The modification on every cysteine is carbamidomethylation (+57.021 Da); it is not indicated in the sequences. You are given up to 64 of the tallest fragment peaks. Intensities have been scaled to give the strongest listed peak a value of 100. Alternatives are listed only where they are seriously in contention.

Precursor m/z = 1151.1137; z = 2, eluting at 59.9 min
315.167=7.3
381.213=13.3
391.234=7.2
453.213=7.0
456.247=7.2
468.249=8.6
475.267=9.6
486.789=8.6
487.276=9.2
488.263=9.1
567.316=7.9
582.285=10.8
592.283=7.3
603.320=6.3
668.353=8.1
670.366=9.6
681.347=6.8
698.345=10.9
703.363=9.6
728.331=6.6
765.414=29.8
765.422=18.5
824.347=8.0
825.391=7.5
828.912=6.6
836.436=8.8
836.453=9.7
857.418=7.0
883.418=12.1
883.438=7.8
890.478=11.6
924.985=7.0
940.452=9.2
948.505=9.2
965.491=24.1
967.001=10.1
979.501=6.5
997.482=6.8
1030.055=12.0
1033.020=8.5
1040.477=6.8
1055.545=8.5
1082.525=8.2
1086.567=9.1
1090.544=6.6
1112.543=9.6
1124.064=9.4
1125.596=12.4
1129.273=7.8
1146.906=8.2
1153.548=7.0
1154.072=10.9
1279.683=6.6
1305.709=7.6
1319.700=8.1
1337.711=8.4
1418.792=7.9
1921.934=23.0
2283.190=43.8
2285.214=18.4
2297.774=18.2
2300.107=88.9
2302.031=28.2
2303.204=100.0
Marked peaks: 468.249 is y4; 567.316 is y5 +V; 668.353 is y6 +T; 765.414 is y7 +P; 836.453 is y8 +A; 965.491 is y9 +E; 1305.709 is y12 +LNL; 1418.792 is y13 +L; 698.345 is b7; 883.418 is b9 +AN; 979.501 is b10-NH3; 1319.700 is b13-NH3
Candidates:
1. GNGNLEIANLLNLEAPTVGTYK (confidence 90%)
Modifications: none | Molecular formula: C101H165N27O34 | Theoretical neutral mass: 2300.2012 Da | Precursor mass error: +5.0 ppm | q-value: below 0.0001 | Measured neutral mass: 2300.213 Da | Order taken from the database: G1-I7, A8-N9, L11-L13, G19-K22

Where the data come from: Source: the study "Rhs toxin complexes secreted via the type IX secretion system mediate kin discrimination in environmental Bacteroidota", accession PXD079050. In terms of species, the sample is from Chryseobacterium nematophagum. Sample conditions: material: culture supernatant (secreted proteins); genotype: wild type; time: overnight culture; extract: TCA precipitation. The sample was digested using trypsin. The peptides were measured on timsTOF HT.